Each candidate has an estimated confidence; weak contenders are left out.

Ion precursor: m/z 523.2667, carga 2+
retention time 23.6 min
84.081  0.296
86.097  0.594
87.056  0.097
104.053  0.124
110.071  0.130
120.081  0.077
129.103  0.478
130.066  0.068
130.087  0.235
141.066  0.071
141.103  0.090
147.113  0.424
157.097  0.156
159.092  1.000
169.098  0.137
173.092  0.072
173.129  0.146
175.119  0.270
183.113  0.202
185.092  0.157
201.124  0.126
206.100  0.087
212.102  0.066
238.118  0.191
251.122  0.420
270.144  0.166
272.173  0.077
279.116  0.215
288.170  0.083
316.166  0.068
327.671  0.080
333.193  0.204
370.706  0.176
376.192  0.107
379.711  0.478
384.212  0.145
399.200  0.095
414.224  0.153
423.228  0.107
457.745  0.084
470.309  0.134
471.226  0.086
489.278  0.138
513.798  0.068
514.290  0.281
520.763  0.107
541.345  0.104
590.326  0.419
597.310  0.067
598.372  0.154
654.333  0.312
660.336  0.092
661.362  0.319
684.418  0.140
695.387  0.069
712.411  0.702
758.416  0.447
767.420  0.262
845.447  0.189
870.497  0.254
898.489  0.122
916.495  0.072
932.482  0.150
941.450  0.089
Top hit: MFLGSHTPR (very strong, 99%)
PTMs: none | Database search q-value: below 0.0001 | Species: Frankia alni | Order not fixed by the main ion series: S5-T7
Peak identities: 86.097 = immonium L/I, 104.053 = immonium M, 110.071 = immonium H, 120.081 = immonium F, 175.119 = y1, 251.122 = a2, 272.173 = y2, 279.116 = b2, 327.671 = y6^2, 384.212 = y7^2, 457.745 = y8^2, 597.310 = y5, 654.333 = y6, 767.420 = y7
Probably mixed in: LSSPATLNSR (2+), giving 201.124 = b2, 376.192 = y3, 489.278 = y4, 590.326 = y5, 661.362 = y6, 758.416 = y7, 845.447 = y8, 932.482 = y9

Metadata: Sample from Frankia alni ACN14a. Conditions of this sample: strain: ACN14a. The proteins underwent trypsin digestion. Note that the instrument was Q Exactive.